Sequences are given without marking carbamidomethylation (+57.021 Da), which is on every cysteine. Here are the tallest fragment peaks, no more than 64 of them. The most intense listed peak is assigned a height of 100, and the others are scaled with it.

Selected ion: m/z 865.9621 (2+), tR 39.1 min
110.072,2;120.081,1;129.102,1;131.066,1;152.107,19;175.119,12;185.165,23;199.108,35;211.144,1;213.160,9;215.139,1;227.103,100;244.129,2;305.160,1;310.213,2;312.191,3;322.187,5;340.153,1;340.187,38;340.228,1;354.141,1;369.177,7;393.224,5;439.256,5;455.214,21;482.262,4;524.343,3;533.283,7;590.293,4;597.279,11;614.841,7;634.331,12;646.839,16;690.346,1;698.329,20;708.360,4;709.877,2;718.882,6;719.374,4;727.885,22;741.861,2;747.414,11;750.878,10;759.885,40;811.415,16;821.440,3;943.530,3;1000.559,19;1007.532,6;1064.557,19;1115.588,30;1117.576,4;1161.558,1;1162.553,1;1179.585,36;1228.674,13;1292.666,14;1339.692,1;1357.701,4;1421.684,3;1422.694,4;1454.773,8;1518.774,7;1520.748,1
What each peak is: 120.081: immonium F | 175.119: y1 | 185.165: a2 | 213.160: b2 | 305.160: y2-NH3 | 310.213: b3 | 322.187: y2 | 340.187: internal LPE | 369.177: internal N(+0.98)GK(+68.03) | 393.224: y3 | 439.256: b4 | 455.214: internal PELN(+0.98) | 482.262: internal LN(+0.98)GK(+68.03) | 533.283: y5-CH4SO | 590.293: y10^2 | 597.279: y5 | 614.841: y11-CH4SO^2 | 634.331: y6-CH4SO | 646.839: y11^2 | 698.329: y6 | 708.360: internal PELN(+0.98)GK(+68.03) | 727.885: y13-CH4SO^2 | 747.414: y7-CH4SO | 750.878: y13-H2O^2 | 759.885: y13^2 | 811.415: y7 | 1000.559: y9-CH4SO | 1007.532: y8 | 1064.557: y9 | 1115.588: y10-CH4SO | 1162.553: y10-NH3 | 1179.585: y10 | 1228.674: y11-CH4SO | 1292.666: y11 | 1454.773: y13-CH4SO | 1518.774: y13
Call: VLPELN(+0.98)GK(+68.03)LTGM(+15.99)AFR (confidence 0.90)
Elemental formula: C78H127N19O23S; Precursor mass error: +1.4 ppm; Protein's organism: Escherichia coli; Measured neutral mass: 1729.910 Da; Stretches of unproven order: V1-L2, G11-M12

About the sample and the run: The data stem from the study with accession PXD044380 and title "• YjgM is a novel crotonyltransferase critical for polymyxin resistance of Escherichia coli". In terms of species, the sample is from Escherichia coli. The sample: material: whole-cell protein; genotype: wild type; extract: crotonyl-lysine peptide enrichment. Proteins were cut into peptides with trypsin. Instrument: Q Exactive, HCD.